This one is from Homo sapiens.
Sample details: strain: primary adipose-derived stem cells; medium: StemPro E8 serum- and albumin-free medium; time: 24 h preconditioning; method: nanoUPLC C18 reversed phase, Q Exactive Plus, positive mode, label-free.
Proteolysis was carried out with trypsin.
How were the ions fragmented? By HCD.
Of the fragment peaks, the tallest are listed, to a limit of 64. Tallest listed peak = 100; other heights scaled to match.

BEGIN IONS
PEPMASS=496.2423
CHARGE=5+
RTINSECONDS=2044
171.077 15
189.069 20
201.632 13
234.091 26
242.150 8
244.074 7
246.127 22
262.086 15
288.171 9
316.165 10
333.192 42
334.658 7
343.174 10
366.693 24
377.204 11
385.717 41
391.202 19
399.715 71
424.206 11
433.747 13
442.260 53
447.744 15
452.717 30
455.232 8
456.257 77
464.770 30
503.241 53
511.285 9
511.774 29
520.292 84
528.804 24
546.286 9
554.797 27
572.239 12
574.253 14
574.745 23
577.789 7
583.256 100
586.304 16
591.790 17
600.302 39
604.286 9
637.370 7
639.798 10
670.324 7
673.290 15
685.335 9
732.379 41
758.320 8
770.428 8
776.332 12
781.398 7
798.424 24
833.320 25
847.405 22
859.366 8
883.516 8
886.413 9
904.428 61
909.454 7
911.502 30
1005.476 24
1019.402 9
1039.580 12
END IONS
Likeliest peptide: KDNRGNLLQC(cam)IC(cam)TGN(deam)GRGEWK
Match confidence: high
Bonds covered: 10 of 20
Taxon: Homo sapiens
Stretches of unproven order: K1-N6, Q9-C10, G16-E19, W20-K21
Identified fragments:
| m/z | ion |
|---|---|
| 333.192 | y2 |
| 732.379 | y6 |
| 366.693 | y6²⁺ |
| 847.405 | y7 |
| 424.206 | y7²⁺ |
| 904.428 | y8 |
| 452.717 | y8²⁺ |
| 1005.476 | y9 |
| 503.241 | y9²⁺ |
| 583.256 | y10²⁺ |
| 639.798 | y11²⁺ |
| 685.335 | b6 |
| 343.174 | b6²⁺ |
| 798.424 | b7 |
| 399.715 | b7²⁺ |
| 911.502 | b8 |
| 456.257 | b8²⁺ |
| 600.302 | b10²⁺ |
| 316.165 | y2-NH3 |
| 886.413 | y8-H2O |
| 574.253 | y10-H2O²⁺ |
| 574.745 | y10-NH3²⁺ |
| 171.077 | b3-NH3²⁺ |
| 334.658 | b6-NH3²⁺ |
| 781.398 | b7-NH3 |
| 391.202 | b7-NH3²⁺ |
| 447.744 | b8-NH3²⁺ |
| 511.285 | b9-H2O²⁺ |
| 511.774 | b9-NH3²⁺ |
| 591.790 | b10-NH3²⁺ |
| 770.428 | a7 |
| 883.516 | a8 |
| 234.091 | internal C(cam)T-CO |
| 242.150 | internal LQ |
| 244.074 | internal C(cam)T-H2O |
| 262.086 | internal C(cam)T |